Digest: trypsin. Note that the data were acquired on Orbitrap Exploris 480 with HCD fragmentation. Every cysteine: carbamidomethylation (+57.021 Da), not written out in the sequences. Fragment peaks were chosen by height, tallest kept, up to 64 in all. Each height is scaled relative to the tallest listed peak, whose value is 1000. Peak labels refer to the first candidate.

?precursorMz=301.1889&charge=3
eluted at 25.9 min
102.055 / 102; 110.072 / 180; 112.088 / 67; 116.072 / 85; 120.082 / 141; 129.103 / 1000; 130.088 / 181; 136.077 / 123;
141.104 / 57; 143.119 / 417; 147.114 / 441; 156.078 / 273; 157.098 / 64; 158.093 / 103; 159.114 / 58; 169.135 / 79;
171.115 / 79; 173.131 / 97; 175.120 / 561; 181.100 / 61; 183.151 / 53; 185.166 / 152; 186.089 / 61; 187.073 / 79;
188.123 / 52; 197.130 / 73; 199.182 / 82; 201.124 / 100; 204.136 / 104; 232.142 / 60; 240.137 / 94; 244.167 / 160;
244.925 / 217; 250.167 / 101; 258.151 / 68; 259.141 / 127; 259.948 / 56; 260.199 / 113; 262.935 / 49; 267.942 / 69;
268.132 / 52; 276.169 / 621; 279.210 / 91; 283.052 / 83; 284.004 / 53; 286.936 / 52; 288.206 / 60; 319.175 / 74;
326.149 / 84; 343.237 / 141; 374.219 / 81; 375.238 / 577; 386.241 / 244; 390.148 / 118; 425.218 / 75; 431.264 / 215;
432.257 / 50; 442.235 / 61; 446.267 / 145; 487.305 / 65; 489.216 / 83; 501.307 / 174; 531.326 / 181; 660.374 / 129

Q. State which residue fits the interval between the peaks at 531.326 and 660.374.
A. It works out to 129.048, which fits glutamate (E) (residue mass 129.043).

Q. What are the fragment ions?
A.
ion	m/z
y1 +R	175.120
y2 +T	276.169
y3 +V	375.238
y3^2	188.123
y5 +GV	531.326
y6 +E	660.374
y1-17	158.093
y2-17	259.141
a3	343.237
imm(E)	102.055
imm(R-17)	112.088

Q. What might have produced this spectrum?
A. IKEGVVTR 0.98

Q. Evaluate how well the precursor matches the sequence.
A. Error +6.2 ppm vs. calculated m/z 301.1870.

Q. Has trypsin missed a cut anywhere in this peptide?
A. The missed-cleavage count is 1, with no cut after K2.

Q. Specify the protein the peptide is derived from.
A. NADP-dependent oxidoreductase domain-containing protein (A0A8R1WGC2), residues 66 to 73 (other genes whose proteins hold it: 1).

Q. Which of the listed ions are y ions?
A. y1, y2, y3, y5 and y6.